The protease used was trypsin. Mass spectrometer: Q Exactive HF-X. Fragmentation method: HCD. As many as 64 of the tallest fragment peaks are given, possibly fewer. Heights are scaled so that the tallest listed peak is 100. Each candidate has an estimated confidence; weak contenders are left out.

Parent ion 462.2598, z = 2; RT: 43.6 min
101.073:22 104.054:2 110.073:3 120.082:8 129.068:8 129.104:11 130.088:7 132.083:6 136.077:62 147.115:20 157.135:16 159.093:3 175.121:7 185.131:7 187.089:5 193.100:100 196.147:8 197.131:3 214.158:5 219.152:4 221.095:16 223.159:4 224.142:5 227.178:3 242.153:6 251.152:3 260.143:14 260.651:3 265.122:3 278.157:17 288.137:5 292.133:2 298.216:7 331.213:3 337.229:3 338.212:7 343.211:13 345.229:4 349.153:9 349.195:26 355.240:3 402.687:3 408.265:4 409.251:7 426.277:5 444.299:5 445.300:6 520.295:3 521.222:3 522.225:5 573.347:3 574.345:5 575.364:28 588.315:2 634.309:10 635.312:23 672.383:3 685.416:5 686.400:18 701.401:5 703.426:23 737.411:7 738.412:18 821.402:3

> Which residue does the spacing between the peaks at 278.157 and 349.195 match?
Delta = 71.038; match: alanine (A) (residue mass 71.037).

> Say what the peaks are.
147.115 y1 | 278.157 y2 | 349.195 y3 | 575.364 y5 | 703.426 y6 | 221.095 b2 | 349.153 b3 | 129.104 y1-H2O | 130.088 y1-NH3 | 686.400 y6-NH3 | 193.100 a2 | 157.135 internal-IA-CO | 185.131 internal-IA | 214.158 internal-QI-CO | 227.178 internal-II | 242.153 internal-QI | 292.133 internal-YQ | 298.216 internal-IIA | 355.240 internal-QII | 426.277 internal-QIIA | 101.073 immonium Q | 104.054 immonium M | 136.077 immonium Y

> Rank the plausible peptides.
* GYQIIAMK [99%]

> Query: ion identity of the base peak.
m/z 193.100, ion a2, the first 2 residues (GY), charge 1+, minus CO.

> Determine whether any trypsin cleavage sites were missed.
There are none.

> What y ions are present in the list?
y1, y2, y3, y5 and y6.